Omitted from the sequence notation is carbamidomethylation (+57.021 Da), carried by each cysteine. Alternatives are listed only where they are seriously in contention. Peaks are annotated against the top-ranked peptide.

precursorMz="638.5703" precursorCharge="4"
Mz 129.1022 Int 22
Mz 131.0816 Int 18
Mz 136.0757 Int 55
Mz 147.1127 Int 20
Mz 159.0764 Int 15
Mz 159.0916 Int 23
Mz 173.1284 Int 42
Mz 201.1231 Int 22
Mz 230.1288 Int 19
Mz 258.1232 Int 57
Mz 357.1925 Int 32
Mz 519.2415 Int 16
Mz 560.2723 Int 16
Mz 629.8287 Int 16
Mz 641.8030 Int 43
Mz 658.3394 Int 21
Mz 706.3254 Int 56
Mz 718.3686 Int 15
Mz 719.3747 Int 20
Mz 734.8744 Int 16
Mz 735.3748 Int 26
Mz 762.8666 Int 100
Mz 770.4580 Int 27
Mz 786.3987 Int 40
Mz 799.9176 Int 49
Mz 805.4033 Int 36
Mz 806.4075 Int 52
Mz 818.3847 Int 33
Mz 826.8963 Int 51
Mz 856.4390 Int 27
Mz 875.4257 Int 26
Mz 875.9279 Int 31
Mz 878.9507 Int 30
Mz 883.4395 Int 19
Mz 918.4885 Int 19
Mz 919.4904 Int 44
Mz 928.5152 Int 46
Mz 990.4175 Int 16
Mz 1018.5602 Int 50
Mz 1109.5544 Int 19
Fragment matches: 560.2723 y9^2+, 641.8030 y10^2+, 706.3254 y11^2+, 762.8666 y12^2+, 826.8963 y13^2+, 883.4395 y14^2+, 658.3394 b6, 786.3987 b7, 818.3847 y13-17^2+, 136.0757 immonium Y
Sequences that fit:
* KAESLEQLQLEYTSVREENER, probability 0.90
Modified residues: none
Molecular formula: C107H175N31O41
Calculated mass: 2550.2562 Da
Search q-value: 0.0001
Precursor neutral mass: 2550.252 Da
Order not shown by the fragments: K1-E6, T13-R21

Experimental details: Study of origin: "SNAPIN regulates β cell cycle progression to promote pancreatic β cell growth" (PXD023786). Biological source: Mus musculus. Conditions of this sample: strain: Min6; material: pancreatic beta cell line cells; treatment: anti-Flag pull-down; extract: Flag immunoprecipitation eluate. Enzyme: trypsin. The instrument was Orbitrap Fusion Lumos, and the fragmentation method was HCD.